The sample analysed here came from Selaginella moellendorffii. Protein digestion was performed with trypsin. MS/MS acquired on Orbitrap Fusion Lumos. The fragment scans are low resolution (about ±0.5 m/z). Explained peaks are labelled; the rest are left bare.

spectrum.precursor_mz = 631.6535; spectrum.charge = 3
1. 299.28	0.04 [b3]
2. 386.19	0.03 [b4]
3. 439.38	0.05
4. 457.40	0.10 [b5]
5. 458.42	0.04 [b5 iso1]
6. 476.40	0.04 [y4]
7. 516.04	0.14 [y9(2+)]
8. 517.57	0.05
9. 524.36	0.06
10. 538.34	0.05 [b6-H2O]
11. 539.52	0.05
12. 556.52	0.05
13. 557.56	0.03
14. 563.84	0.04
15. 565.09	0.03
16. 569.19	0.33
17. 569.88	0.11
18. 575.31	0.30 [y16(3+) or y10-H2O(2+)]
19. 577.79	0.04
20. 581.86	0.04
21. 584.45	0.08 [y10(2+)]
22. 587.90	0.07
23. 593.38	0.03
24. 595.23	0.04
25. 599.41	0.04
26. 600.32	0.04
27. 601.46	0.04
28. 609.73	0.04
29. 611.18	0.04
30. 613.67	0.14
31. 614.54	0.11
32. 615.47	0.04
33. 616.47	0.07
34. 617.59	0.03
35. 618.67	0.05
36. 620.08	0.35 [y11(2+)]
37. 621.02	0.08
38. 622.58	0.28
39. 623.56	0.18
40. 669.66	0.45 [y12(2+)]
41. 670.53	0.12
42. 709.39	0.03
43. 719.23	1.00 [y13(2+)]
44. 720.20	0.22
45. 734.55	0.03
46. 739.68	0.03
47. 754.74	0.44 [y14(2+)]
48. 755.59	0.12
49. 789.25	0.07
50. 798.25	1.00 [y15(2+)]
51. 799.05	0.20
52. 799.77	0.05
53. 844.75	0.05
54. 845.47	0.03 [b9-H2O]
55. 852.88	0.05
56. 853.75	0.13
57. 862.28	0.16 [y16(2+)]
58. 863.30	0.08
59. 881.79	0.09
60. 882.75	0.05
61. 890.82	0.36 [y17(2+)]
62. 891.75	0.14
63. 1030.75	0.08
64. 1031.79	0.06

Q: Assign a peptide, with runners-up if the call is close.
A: LGQSAVVAHPIDNDSVDR, probability 99%

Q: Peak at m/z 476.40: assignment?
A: That peak, m/z 476.40, is y4: the last 4 residues (SVDR), charge 1+.

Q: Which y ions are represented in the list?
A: y4, y9, y10, y11, y12, y13, y14, y15, y16 and y17.